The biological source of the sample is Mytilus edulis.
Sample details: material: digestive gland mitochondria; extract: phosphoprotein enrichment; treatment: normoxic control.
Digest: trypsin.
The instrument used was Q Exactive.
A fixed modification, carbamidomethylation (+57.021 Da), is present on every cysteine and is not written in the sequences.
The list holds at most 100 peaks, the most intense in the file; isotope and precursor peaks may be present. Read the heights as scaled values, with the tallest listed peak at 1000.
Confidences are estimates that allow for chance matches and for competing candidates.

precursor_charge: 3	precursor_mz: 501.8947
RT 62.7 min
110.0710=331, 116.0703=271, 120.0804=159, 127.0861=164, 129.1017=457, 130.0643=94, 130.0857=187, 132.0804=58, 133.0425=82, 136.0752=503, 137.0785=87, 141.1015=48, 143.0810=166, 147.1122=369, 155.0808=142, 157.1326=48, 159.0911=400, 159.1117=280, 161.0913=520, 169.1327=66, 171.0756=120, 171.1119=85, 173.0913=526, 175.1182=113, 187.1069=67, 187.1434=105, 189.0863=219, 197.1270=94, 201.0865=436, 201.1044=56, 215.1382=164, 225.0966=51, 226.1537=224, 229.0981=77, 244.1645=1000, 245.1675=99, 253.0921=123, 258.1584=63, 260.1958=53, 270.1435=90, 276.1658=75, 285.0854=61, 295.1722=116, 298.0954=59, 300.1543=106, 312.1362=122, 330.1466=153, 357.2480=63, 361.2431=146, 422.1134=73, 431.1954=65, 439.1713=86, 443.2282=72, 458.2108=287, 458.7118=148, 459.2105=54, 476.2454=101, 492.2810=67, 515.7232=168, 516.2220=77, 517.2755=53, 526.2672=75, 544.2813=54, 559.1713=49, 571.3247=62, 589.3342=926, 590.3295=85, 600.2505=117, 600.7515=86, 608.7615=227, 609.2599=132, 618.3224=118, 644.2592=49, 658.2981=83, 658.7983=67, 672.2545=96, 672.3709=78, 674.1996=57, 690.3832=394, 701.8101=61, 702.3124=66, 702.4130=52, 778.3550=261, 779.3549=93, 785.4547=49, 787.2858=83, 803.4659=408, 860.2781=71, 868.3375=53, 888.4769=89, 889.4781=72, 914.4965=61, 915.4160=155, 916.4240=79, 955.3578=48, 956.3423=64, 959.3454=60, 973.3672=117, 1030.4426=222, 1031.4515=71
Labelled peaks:
| m/z | ion |
|---|---|
| 147.1122 | y_1 +K |
| 244.1645 | y_2 +P |
| 357.2480 | y_3 +L |
| 517.2755 | y_4 +C |
| 618.3224 | y_5 +T |
| 778.3550 | y_6 +C |
| 915.4160 | y_7 +H |
| 458.2108 | y_7(2+) |
| 1030.4426 | y_8 +D |
| 515.7232 | y_8(2+) |
| 608.7615 | y_9(2+) +W |
| 658.2981 | y_10(2+) +V |
| 701.8101 | y_11(2+) +S |
| 189.0863 | b_2 +TS |
| 129.1017 | y_1-H2O |
| 130.0857 | y_1-NH3 |
| 226.1537 | y_2-H2O |
| 600.2505 | y_9-NH3(2+) |
| 171.0756 | b_2-H2O |
| 270.1435 | b_3-H2O |
| 868.3375 | b_7-H2O |
| 161.0913 | a_2 |
| 422.1134 | internal CTC |
| 439.1713 | internal WDH |
| 559.1713 | internal HCTC |
| 110.0710 | imm. H |
| 133.0425 | imm. C(cam) |
| 159.0911 | imm. W |
| 245.1675 | y_2 M+1 |
| 458.7118 | y_7(2+) M+1 |
| 459.2105 | y_7(2+) M+2 |
| 516.2220 | y_8(2+) M+1 |
| 600.7515 | y_9-NH3(2+) M+1 |
| 609.2599 | y_9(2+) M+1 |
| 658.7983 | y_10(2+) M+1 |
| 702.3124 | y_11(2+) M+1 |
| 779.3549 | y_6 M+1 |
| 916.4240 | y_7 M+1 |
| 1031.4515 | y_8 M+1 |
Sequence: TSVWDHCTCLPK
Match probability: 99%
PTMs: only the fixed ones
Molecular formula: C64H98N18O20S2
Cleavages seen: 11 of 11
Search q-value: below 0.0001
Measured neutral mass: 1502.662 Da
Order not fixed by the main ion series: none